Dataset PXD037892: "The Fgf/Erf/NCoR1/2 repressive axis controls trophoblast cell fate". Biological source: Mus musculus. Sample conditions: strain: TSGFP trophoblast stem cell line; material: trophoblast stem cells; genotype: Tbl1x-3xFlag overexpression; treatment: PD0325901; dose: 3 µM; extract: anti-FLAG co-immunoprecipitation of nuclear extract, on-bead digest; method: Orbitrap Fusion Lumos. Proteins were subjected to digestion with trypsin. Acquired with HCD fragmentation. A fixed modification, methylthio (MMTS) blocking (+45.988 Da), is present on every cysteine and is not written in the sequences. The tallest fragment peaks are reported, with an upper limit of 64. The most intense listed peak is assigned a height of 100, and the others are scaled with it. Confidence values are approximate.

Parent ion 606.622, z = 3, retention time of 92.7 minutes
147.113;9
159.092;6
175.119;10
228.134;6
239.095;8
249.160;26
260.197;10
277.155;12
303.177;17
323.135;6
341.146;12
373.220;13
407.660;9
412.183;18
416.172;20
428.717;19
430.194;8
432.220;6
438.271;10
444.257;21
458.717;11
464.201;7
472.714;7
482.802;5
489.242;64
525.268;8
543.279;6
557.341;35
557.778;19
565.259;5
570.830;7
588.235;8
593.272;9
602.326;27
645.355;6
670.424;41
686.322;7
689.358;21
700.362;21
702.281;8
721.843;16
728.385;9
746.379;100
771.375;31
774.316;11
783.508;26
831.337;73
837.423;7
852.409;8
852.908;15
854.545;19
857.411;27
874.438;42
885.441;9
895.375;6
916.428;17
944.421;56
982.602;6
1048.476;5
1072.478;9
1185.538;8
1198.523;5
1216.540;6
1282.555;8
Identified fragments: 159.092 imm(W), 175.119 y1, 303.177 y2, 407.660 b7-NH3++, 416.172 b7++, 428.717 y8-H2O++, 432.220 y3, 464.201 b8-NH3++, 472.714 b8++, 489.242 y4, 565.259 b10++, 588.235 b5, 602.326 y5, 689.358 y6, 746.379 y7, 774.316 b6, 831.337 b7, 857.411 y8-NH3, 874.438 y8, 916.428 a8, 944.421 b8, 1072.478 b9, 1198.523 b11-H2O, 1216.540 b11
Sequence: DSDRNWGLQGSLGEQR (very strong)
Modified residues: none | Explained intensity: 53% | Cleavages seen: 11 of 15 | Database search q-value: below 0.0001 | From protein: Ccdc49 protein (Cwc25, Q05CS1) | Location: 233-248 | Observed mass: 1816.844 Da | Order not fixed by the main ion series: D1-N5